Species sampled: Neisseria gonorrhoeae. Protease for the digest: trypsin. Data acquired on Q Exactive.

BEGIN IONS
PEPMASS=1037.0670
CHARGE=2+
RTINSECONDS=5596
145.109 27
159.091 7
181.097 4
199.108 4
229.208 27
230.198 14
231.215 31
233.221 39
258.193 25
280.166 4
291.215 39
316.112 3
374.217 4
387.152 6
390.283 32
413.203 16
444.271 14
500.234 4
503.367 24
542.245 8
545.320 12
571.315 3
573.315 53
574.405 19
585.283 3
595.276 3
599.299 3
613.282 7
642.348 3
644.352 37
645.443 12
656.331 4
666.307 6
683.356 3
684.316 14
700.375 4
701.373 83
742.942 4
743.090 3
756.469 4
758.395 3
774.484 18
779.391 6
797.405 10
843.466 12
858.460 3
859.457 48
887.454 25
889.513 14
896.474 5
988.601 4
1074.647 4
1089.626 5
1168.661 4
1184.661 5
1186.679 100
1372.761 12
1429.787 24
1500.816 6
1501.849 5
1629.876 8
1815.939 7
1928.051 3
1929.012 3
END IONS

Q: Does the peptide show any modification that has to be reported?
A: Yes, the following: an iTRAQ 4-plex tag on the N-terminus and an iTRAQ 4-plex tag on K16.

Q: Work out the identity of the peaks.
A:
intact tag	145.11
W immonium	159.09
internal PT-H2O	181.10
internal PT	199.11
a1+	230.20
b1+	258.19
y1+	291.22
internal DEA	316.11
internal DEAA	387.15
y2+	390.28
internal PTVD	413.20
b2+	444.27
y3+	503.37
internal PTVDE	542.25
y9++	545.32
b3+	573.32
y4+	574.41
internal PTVDEA	613.28
b4+	644.35
y5+	645.44
b5-H2O+	683.36
b5+	701.37
y6-H2O+	756.47
y6+	774.48
a6+	859.46
b6+	887.45
y7+	889.51
y9+	1089.63
y10-H2O+	1168.66
y10+	1186.68
y11+	1372.76
y12+	1429.79
y13+	1500.82
y15+	1815.94

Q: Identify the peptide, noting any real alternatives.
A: [iTRAQ4plex]-LWEAGWPTVDEAALVK[iTRAQ4plex], 99%

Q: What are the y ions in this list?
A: y1, y2, y3, y4, y5, y6, y7, y9, y10, y11, y12, y13 and y15.

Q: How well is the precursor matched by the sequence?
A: The mass error is +0.4 ppm, as the calculated m/z is 1037.0666.

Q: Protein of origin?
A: Leucine--tRNA ligase (leuS, Q5FAJ3), residues 799 to 814.

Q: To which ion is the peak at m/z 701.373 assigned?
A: m/z 701.373 is due to b5+, that is, the first 5 residues (LWEAG), charge 1+.